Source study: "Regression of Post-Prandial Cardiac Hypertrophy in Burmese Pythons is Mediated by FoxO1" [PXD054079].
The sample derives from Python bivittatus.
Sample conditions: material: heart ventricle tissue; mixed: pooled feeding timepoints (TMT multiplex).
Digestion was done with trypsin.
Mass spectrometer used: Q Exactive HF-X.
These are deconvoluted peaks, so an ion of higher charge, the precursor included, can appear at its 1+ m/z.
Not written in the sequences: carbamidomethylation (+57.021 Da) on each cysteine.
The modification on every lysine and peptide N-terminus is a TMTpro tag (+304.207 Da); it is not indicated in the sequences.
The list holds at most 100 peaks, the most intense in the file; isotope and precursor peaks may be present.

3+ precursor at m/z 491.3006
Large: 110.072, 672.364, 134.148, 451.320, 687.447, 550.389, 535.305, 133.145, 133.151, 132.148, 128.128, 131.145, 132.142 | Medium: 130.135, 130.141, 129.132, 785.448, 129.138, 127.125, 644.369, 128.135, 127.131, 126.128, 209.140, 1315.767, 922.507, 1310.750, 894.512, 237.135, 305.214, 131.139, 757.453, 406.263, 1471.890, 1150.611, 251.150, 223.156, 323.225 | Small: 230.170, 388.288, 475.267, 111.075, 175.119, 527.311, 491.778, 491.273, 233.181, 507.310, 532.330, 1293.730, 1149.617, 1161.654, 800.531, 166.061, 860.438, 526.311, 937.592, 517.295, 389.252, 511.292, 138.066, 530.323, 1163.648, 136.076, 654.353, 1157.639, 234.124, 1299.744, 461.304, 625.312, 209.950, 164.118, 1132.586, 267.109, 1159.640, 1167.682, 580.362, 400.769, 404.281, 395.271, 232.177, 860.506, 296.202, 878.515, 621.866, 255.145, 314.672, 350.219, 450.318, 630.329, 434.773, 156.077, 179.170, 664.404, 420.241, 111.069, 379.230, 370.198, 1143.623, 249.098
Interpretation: TEHIHVK (99%)
Mods: only the fixed ones; Error: -0.3 ppm; Matched intensity: 88%; Bonds covered: 6 of 6; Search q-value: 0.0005; Protein: Aspartyl/asparaginyl beta-hydroxylase isoform X1 (ASPH, A0A9F2NPF5); Location: 121-127; Neutral mass: 1470.880 Da; Order taken from the database: none
Fragment matches: 110.072 [imm(H)], 672.364 [b3], 134.148 [reporter ion], 451.320 [y1], 687.447 [y3], 550.389 [y2], 535.305 [b2], 133.145 [reporter ion], 133.151 [reporter ion], 132.148 [reporter ion], 128.128 [reporter ion], 131.145 [reporter ion], 132.142 [reporter ion], 130.135 [reporter ion], 130.141 [reporter ion], 129.132 [reporter ion], 785.448 [b4], 129.138 [reporter ion], 127.125 [reporter ion], 644.369 [a3], 128.135 [reporter ion], 127.131 [reporter ion], 126.128 [reporter ion], 209.140 [int(HV-CO)], 922.507 [b5], 894.512 [a5], 237.135 [int(HV)], 305.214 [tag ion], 131.139 [reporter ion], 757.453 [a4], 406.263 [b1], 1471.890 [parent], 251.150 [int(HI)], 223.156 [int(HI-CO)], 111.075 [imm(H) iso1], 507.310 [a2], 800.531 [y4], 937.592 [y5], 517.295 [b2-H2O], 511.292 [b6++], 654.353 [b3-H2O], 267.109 [int(EH)], 400.769 [y4++], 350.219 [int(IHV)], 249.098 [int(EH-H2O)]